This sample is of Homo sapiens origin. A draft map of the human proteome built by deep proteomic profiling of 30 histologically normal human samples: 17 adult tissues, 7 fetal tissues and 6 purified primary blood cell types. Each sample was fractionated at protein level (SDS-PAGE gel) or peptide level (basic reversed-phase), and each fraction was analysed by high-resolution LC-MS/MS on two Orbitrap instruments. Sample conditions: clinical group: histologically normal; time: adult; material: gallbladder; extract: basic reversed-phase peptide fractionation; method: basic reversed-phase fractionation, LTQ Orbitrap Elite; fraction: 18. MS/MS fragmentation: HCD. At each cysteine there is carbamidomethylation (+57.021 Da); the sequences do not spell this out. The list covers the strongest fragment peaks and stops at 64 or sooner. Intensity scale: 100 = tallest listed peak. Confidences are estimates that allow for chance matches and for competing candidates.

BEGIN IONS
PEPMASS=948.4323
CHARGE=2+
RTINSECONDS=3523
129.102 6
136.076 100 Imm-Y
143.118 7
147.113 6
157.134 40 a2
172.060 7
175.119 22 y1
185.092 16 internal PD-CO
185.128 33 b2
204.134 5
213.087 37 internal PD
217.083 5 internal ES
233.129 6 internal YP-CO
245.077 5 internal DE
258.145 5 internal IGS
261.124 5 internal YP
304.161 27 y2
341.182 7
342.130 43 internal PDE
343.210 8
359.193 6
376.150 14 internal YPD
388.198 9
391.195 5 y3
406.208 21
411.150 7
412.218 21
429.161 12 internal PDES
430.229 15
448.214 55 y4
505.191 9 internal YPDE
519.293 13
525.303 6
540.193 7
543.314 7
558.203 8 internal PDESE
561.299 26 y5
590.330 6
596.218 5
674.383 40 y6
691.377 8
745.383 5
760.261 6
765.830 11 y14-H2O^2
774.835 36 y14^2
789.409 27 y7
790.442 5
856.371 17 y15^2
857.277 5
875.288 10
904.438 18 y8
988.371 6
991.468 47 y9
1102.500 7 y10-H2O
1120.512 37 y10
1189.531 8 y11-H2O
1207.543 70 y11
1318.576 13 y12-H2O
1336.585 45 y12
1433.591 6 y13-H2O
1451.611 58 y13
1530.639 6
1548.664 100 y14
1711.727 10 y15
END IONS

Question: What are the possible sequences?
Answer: AIYPDESESDDLIGSER
Confidence: firm, 99%